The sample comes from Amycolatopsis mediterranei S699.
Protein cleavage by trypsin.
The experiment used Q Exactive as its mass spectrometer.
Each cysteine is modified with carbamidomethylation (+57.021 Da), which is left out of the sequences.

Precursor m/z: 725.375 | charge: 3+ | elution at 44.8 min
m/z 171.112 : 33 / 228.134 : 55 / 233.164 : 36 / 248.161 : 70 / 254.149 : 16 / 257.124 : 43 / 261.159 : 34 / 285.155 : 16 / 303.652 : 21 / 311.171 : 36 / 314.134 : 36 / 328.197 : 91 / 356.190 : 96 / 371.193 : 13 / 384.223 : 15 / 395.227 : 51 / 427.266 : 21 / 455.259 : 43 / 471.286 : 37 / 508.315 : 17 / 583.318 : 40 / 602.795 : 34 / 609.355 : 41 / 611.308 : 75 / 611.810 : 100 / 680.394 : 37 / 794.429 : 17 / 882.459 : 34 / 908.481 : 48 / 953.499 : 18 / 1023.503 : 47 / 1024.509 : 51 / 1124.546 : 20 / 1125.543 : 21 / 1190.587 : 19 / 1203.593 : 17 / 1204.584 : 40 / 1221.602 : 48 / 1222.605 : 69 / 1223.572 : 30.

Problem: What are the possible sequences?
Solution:
* AGAGVVQIEGAPTDNNATLFTK, confident, 99%

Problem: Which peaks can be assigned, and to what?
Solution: 228.134 is VQ internal, 233.164 is LF-CO internal, 248.161 is y(2), 257.124 is b(4), 261.159 is LF internal, 285.155 is GAGV internal, 314.134 is PTD internal, 328.197 is a(5), 356.190 is b(5), 371.193 is QIE internal, 384.223 is GVVQ internal, 395.227 is y(3), 427.266 is a(6), 455.259 is b(6), 508.315 is y(4), 583.318 is b(7), 602.795 is y(11)-NH3++, 609.355 is y(5), 611.308 is y(11)++, 611.810 is y(11)++ isotope, 680.394 is y(6), 794.429 is y(7), 882.459 is b(10), 908.481 is y(8), 953.499 is b(11), 1023.503 is y(9), 1024.509 is y(9) isotope, 1124.546 is y(10), 1125.543 is y(10) isotope, 1203.593 is y(11)-H2O, 1204.584 is y(11)-NH3, 1221.602 is y(11), 1222.605 is y(11) isotope

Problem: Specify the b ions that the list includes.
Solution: b4, b5, b6, b7, b10 and b11.